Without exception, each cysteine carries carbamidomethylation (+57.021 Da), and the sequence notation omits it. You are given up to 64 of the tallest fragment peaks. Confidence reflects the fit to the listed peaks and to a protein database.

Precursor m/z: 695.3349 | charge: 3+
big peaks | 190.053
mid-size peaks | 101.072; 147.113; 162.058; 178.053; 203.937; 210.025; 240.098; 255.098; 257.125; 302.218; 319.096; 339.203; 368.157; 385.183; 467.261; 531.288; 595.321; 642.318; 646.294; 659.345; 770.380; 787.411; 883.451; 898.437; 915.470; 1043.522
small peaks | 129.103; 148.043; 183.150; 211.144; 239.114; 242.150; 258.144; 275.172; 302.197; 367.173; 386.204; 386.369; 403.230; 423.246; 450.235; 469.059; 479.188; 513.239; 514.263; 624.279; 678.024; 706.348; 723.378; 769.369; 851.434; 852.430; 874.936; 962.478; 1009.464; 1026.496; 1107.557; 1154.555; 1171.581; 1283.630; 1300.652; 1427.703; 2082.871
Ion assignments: imm(Q) = 101.072 | y1-18 = 129.103 | y1 = 147.113 | a1 = 162.058 | int. PL-28 = 183.150 | b1 = 190.053 | int. PL = 211.144 | int. LQ = 242.150 | b2-64 = 255.098 | int. QQ = 257.125 | y2-17 = 258.144 | y2 = 275.172 | b2 = 319.096 | int. PLQ = 339.203 | int. QQQ = 385.183 | y3-17 = 386.204 | y3 = 403.230 | int. PLQQ = 467.261 | int. QQQQ = 513.239 | y4-17 = 514.263 | y4 = 531.288 | int. PLQQQ = 595.321 | y5-17 = 642.318 | y5 = 659.345 | int. PLQQQQ = 723.378 | y6-17 = 770.380 | y6 = 787.411 | y14-17^2 = 874.936 | y14^2 = 883.451 | y7-17 = 898.437 | y7 = 915.470 | y8-17 = 1026.496 | y8 = 1043.522 | y9-17 = 1154.555 | y9 = 1171.581 | y11 = 1427.703
Proposed peptide: [Acetyl]-M[Oxidation]EPLQQQQQQQQQQQK, 99%
Precursor error: +3.6 ppm | Bonds covered: 12 of 15 | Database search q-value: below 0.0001 | Protein: AT-rich interactive domain-containing protein 3B (ARID3B, Q8IVW6) | Neutral mass: 2082.983 Da

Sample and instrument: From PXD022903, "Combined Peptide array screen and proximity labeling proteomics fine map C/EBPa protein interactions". The sample comes from Homo sapiens. Sample details: strain: NB4; material: cells; extract: neutravidin pulldown of biotinylated proteins; method: BioID, label-free DDA, Q Exactive HF-X. Peptides were generated by digestion with trypsin. The method of fragmentation was HCD.